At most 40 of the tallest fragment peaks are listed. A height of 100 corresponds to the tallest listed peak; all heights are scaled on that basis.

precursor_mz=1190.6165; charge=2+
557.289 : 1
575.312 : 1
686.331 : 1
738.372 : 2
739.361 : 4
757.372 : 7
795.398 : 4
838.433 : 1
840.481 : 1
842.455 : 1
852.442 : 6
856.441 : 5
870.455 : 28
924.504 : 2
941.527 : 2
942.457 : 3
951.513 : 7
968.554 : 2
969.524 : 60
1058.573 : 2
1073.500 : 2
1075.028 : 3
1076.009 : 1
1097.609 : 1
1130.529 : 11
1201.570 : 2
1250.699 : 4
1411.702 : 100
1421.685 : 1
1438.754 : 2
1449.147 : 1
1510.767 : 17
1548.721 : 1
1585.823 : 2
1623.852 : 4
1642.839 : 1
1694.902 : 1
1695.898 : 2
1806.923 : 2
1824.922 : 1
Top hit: SGAQ[+0.9840]VIEALVPLAGMFGYATDLR, 90%
Modified residues: deamidation on Q4; Molecular formula: C107H170N26O33S; Calculated mass: 2379.2144 Da; Neutral mass: 2379.218 Da; Residues whose order the peaks leave open: S1-I6, P11-L12, A19-R23
Fragment ions:
557.289 : 1 b6
575.312 : 1 y5
686.331 : 1 b7
738.372 : 2 y6
739.361 : 4 b8-H2O
757.372 : 7 b8
795.398 : 4 y7
838.433 : 1 unassigned
840.481 : 1 unassigned
842.455 : 1 a9
852.442 : 6 b9-H2O
856.441 : 5 unassigned
870.455 : 28 b9
924.504 : 2 unassigned
941.527 : 2 a10
942.457 : 3 y8
951.513 : 7 b10-H2O
968.554 : 2 unassigned
969.524 : 60 b10
1058.573 : 2 unassigned
1073.500 : 2 y9
1075.028 : 3 unassigned
1076.009 : 1 unassigned
1097.609 : 1 unassigned
1130.529 : 11 y10
1201.570 : 2 y11
1250.699 : 4 b13
1411.702 : 100 y13
1421.685 : 1 unassigned
1438.754 : 2 b15
1449.147 : 1 unassigned
1510.767 : 17 y14
1548.721 : 1 unassigned
1585.823 : 2 b16
1623.852 : 4 y15
1642.839 : 1 b17
1694.902 : 1 y16
1695.898 : 2 y16 iso1
1806.923 : 2 y17-NH3
1824.922 : 1 unassigned

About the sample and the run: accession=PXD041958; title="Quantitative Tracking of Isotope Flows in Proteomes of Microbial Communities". Sample conditions: organism: acid mine drainage microbial community; material: biofilm; time: time point 0; setting: laboratory bioreactor, 40 °C, aerobic. Cleavage enzyme: trypsin. Which instrument and fragmentation? LTQ Orbitrap Velos and CID.